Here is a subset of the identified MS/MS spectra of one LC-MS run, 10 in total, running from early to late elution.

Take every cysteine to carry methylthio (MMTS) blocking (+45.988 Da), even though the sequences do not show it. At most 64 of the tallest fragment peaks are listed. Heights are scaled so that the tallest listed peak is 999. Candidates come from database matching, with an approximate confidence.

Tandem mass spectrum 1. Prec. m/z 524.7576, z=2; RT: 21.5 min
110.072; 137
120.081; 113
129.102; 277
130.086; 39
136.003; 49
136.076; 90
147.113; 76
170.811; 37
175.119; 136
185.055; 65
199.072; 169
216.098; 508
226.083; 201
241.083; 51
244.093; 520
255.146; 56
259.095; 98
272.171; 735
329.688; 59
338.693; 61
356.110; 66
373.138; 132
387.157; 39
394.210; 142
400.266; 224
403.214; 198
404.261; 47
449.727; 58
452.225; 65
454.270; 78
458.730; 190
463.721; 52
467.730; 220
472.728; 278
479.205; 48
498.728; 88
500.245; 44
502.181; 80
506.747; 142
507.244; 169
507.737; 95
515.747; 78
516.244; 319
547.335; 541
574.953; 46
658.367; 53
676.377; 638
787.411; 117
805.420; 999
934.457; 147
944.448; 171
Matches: {"NEEEFKPR": 0.99}
Modified residues: none
Species: Rattus norvegicus
Ion assignments: 120.081 is F immonium | 175.119 is y1 | 216.098 is a2 | 226.083 is b2-18 | 241.083 is internal EE-18 | 244.093 is b2 | 255.146 is y2-17 | 259.095 is internal EE | 272.171 is y2 | 329.688 is y5-18(2+) | 338.693 is y5(2+) | 356.110 is b3-17 | 373.138 is b3 | 394.210 is y6-18(2+) | 400.266 is y3 | 403.214 is y6(2+) | 458.730 is y7-18(2+) | 467.730 is y7(2+) | 502.181 is b4 | 515.747 is prec-18(2+) | 516.244 is prec-17(2+) | 547.335 is y4 | 658.367 is y5-18 | 676.377 is y5 | 787.411 is y6-18 | 805.420 is y6 | 934.457 is y7

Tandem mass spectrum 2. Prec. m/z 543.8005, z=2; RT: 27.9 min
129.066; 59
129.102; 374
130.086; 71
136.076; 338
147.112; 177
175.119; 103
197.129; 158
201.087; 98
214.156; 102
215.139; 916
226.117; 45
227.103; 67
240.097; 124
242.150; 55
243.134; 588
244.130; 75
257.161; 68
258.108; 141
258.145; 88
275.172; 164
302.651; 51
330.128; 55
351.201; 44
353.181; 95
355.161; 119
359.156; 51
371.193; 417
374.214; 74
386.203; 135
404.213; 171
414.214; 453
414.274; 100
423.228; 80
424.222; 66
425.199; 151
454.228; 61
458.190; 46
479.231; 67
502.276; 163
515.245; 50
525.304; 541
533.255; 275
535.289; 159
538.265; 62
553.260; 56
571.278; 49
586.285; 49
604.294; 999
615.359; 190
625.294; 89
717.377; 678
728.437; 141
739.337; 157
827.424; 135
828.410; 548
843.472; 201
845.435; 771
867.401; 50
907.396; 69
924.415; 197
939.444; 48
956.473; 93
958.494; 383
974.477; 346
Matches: {"KDDLLQQAR": 0.90}
Modified residues: none
Species: Rattus norvegicus
Ion assignments: 175.119 is y1 | 226.117 is b2-18 | 227.103 is b2-17 | 244.130 is b2 | 359.156 is b3 | 374.214 is y3 | 454.228 is b4-18 | 502.276 is y4 | 535.289 is prec-17(2+) | 615.359 is y5 | 728.437 is y6 | 843.472 is y7 | 958.494 is y8

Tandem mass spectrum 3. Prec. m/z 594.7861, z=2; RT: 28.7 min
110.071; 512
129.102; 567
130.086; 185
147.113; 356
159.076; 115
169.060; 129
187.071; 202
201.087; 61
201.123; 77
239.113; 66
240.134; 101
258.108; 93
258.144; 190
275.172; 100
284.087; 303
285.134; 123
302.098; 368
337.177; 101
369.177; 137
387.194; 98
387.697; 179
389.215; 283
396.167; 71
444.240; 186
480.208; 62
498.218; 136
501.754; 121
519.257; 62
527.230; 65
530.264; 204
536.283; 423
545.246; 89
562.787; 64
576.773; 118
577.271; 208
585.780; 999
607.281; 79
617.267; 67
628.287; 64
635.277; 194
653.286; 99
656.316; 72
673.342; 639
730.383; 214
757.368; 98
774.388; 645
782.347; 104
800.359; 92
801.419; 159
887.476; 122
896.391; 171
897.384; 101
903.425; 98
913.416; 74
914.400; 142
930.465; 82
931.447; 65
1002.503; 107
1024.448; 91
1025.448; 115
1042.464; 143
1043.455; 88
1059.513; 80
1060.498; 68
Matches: {"EGDLTHFNQK": 0.99}
Modified residues: none
Species: Rattus norvegicus
Ion assignments: 110.071 is H immonium | 129.102 is y1-18 | 130.086 is y1-17 | 147.113 is y1 | 159.076 is a2 | 169.060 is b2-18 | 187.071 is b2 | 239.113 is internal TH | 258.144 is y2-17 | 275.172 is y2 | 284.087 is b3-18 | 285.134 is internal HF | 302.098 is b3 | 337.177 is y5(2+) | 387.697 is y6(2+) | 389.215 is y3 | 444.240 is y7(2+) | 498.218 is b5-18 | 501.754 is y8(2+) | 519.257 is y4-17 | 530.264 is y9(2+) | 536.283 is y4 | 585.780 is prec-18(2+) | 635.277 is b6-18 | 653.286 is b6 | 656.316 is y5-17 | 673.342 is y5 | 757.368 is y6-17 | 774.388 is y6 | 782.347 is b7-18 | 800.359 is b7 | 887.476 is y7 | 896.391 is b8-18 | 914.400 is b8 | 1002.503 is y8 | 1024.448 is b9-18 | 1025.448 is b9-18+i | 1042.464 is b9 | 1059.513 is y9

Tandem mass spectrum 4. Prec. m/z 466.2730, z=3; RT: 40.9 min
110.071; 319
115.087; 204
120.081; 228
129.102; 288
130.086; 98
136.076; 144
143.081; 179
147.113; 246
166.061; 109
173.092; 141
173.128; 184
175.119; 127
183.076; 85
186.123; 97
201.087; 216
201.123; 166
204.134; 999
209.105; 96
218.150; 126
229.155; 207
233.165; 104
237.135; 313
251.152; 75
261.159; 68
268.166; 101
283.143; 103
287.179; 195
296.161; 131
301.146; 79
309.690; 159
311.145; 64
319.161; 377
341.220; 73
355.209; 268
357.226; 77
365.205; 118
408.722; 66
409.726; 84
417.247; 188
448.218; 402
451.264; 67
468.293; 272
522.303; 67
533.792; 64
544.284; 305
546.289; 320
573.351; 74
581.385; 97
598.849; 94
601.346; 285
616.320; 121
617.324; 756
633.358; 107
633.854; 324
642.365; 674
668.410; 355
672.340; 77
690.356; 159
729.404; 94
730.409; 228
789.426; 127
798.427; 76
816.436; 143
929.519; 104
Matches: {"LSRPFQSIIHAK": 0.99}
Modified residues: none
Species: Rattus norvegicus
Ion assignments: 110.071 is H immonium | 120.081 is F immonium | 129.102 is y1-18 | 130.086 is y1-17 | 147.113 is y1 | 173.128 is a2 | 201.123 is b2 | 218.150 is y2 | 355.209 is y3 | 357.226 is b3 | 365.205 is b6(2+) | 408.722 is b7(2+) | 451.264 is y4-17 | 468.293 is y4 | 573.351 is a5 | 598.849 is y10(2+) | 601.346 is b5 | 633.358 is y11-18(2+) | 633.854 is y11-17(2+) | 642.365 is y11(2+) | 668.410 is y6 | 729.404 is b6 | 798.427 is b7-18 | 816.436 is b7 | 929.519 is b8

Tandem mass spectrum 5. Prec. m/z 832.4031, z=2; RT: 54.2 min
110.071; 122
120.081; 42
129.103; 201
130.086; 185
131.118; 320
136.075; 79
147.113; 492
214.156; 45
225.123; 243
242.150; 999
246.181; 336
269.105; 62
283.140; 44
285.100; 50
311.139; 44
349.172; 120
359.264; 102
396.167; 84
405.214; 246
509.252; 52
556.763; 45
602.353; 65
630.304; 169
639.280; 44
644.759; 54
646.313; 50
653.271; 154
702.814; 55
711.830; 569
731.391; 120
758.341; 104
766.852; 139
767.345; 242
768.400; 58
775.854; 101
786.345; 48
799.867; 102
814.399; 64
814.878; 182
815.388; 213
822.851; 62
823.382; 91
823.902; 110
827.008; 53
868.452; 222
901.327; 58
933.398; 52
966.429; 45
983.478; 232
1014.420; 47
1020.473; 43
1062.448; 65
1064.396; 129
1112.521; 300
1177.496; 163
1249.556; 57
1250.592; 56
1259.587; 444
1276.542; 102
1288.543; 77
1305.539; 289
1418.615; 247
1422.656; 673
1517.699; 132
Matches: {"LQYFEDHENEIVK": 0.99}
Modified residues: none
Species: Rattus norvegicus
Ion assignments: 110.071 is H immonium | 120.081 is F immonium | 129.103 is y1-18 | 130.086 is y1-17 | 136.075 is Y immonium | 147.113 is y1 | 214.156 is a2 | 225.123 is b2-17 | 242.150 is b2 | 246.181 is y2 | 311.139 is internal YF | 359.264 is y3 | 405.214 is b3 | 556.763 is y9(2+) | 602.353 is y5 | 630.304 is y10(2+) | 644.759 is b10-17(2+) | 653.271 is b10(2+) | 711.830 is y11(2+) | 731.391 is y6 | 766.852 is y12-18(2+) | 767.345 is y12-17(2+) | 775.854 is y12(2+) | 868.452 is y7 | 933.398 is b7 | 983.478 is y8 | 1062.448 is b8 | 1112.521 is y9 | 1259.587 is y10 | 1305.539 is b10 | 1418.615 is b11 | 1422.656 is y11 | 1517.699 is b12

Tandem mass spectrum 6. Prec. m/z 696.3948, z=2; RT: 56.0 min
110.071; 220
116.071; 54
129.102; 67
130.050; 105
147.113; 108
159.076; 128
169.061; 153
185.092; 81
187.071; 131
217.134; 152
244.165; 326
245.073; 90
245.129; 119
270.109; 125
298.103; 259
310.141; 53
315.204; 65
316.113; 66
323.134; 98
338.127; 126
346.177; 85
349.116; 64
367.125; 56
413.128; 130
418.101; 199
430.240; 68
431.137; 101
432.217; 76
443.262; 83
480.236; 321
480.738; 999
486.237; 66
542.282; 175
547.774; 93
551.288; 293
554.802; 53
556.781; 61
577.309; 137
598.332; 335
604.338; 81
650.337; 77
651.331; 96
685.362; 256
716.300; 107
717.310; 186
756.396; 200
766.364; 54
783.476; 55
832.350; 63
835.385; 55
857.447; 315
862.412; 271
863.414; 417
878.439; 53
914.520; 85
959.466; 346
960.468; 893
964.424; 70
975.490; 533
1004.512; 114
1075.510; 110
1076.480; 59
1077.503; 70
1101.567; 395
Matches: {"LAVGHMVQLPAGAK": 0.90}
Modified residues: none
Species: Rattus norvegicus
Ion assignments: 110.071 is H immonium | 129.102 is y1-18 | 147.113 is y1 | 443.262 is y5 | 554.802 is y11(2+) | 604.338 is y12(2+) | 783.476 is y8 | 914.520 is y9
Likely co-fragmented peptide: EGEDPPDGFMAPK [z=2] - 187.071 is b2 | 244.165 is y2 | 315.204 is y3 | 316.113 is b3 | 650.337 is y6 | 862.412 is y8 | 959.466 is y9

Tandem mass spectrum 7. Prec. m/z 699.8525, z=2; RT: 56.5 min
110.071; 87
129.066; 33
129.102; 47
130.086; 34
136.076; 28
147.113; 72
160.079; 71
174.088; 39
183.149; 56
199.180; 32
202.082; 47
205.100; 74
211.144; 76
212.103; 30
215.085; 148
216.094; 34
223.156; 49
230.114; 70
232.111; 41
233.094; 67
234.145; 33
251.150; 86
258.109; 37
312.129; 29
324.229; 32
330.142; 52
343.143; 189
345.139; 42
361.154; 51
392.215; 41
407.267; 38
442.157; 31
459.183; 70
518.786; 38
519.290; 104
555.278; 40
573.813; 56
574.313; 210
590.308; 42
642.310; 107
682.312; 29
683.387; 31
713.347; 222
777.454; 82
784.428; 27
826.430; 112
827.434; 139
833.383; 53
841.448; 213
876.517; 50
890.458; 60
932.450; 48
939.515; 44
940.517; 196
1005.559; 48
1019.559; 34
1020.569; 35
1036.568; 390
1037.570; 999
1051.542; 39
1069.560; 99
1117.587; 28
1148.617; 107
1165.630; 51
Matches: {"NSQEVGTYM(ox)LLK": 0.99}
Modified residues: oxidation on M9
Species: Rattus norvegicus
Ion assignments: 129.102 is y1-18 | 130.086 is y1-17 | 136.076 is Y immonium | 147.113 is y1 | 174.088 is a2 | 202.082 is b2 | 312.129 is b3-18 | 330.142 is b3 | 442.157 is b4-17 | 459.183 is b4 | 590.308 is y10-18(2+) | 777.454 is y7-64 | 784.428 is y6 | 841.448 is y7 | 876.517 is y8-64 | 940.517 is y8 | 1005.559 is y9-64 | 1051.542 is y9-18 | 1069.560 is y9
Likely co-fragmented peptide: MTQPLIASYSASK [z=2] - 233.094 is b2 | 234.145 is y2 | 361.154 is b3 | 392.215 is y4 | 555.278 is y5 | 642.310 is y6 | 713.347 is y7 | 826.430 is y8 | 939.515 is y9 | 1036.568 is y10

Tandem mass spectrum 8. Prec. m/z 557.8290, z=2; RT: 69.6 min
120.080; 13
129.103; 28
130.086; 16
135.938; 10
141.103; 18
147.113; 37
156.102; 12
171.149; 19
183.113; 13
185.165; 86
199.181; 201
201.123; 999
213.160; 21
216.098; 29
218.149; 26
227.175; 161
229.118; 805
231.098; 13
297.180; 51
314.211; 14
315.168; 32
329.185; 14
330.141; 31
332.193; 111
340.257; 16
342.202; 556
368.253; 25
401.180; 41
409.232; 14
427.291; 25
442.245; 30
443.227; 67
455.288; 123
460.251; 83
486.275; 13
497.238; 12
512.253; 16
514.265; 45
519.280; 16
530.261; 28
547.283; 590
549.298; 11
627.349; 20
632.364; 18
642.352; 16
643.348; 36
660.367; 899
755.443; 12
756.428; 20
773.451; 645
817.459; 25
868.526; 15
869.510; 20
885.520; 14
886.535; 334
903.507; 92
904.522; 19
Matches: {"DILLISQNAK": 0.99}
Modified residues: none
Ion assignments: 129.103 is y1-18 | 130.086 is y1-17 | 147.113 is y1 | 199.181 is internal IL-28 | 201.123 is a2 | 216.098 is internal SQ | 218.149 is y2 | 227.175 is internal IL | 229.118 is b2 | 314.211 is a3 | 315.168 is y3-17 | 330.141 is internal SQN | 332.193 is y3 | 340.257 is internal ILL | 342.202 is b3 | 401.180 is internal SQNA | 427.291 is a4 | 443.227 is y4-17 | 455.288 is b4 | 460.251 is y4 | 530.261 is y5-17 | 547.283 is y5 | 642.352 is y6-18 | 660.367 is y6 | 755.443 is y7-18 | 756.428 is y7-17 | 773.451 is y7 | 868.526 is y8-18 | 869.510 is y8-17 | 886.535 is y8

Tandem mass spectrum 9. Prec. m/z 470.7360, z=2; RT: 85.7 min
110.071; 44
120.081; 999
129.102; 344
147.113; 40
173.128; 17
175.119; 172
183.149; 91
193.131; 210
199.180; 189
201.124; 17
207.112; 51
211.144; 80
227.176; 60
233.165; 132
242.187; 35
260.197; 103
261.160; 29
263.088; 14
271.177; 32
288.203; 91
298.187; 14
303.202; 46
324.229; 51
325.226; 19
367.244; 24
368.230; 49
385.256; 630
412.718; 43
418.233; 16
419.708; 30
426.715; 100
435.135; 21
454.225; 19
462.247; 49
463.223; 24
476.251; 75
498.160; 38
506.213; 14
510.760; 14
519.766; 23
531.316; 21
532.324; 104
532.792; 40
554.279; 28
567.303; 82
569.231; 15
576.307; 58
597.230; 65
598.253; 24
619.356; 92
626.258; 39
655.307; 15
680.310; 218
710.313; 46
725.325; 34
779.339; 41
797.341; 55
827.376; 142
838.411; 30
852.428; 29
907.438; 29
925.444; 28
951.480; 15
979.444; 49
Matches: {"IFCLDGVK": 0.99}
Modified residues: only the fixed ones
Species: Rattus norvegicus
Ion assignments: 120.081 is F immonium | 129.102 is y1-18 | 147.113 is y1 | 233.165 is a2 | 261.160 is b2 | 303.202 is y3 | 418.233 is y4 | 435.135 is internal CLDG | 531.316 is y5 | 680.310 is y6 | 827.376 is y7

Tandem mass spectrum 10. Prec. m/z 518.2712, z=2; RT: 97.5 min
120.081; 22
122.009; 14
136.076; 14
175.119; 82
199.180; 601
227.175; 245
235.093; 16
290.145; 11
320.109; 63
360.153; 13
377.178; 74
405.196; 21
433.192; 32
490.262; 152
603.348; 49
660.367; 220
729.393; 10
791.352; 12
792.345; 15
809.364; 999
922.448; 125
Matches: {"LLCGLLSDR": 0.99}
Modified residues: only the fixed ones
Ion assignments: 175.119 is y1 | 199.180 is a2 | 227.175 is b2 | 290.145 is y2 | 320.109 is internal LCG | 360.153 is y3-17 | 377.178 is y3 | 405.196 is a4 | 433.192 is b4 | 490.262 is y4 | 603.348 is y5 | 660.367 is y6 | 791.352 is y7-18 | 792.345 is y7-17 | 809.364 is y7 | 922.448 is y8

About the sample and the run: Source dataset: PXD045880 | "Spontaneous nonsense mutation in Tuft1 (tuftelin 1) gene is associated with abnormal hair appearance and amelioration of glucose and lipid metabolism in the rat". This sample is of Rattus norvegicus origin. Sample details: strain: BXH6 recombinant inbred; material: liver; genotype: Tuft1 nonsense mutant. The peptides result from digestion with trypsin. Measured on Orbitrap Exploris 480 (HCD).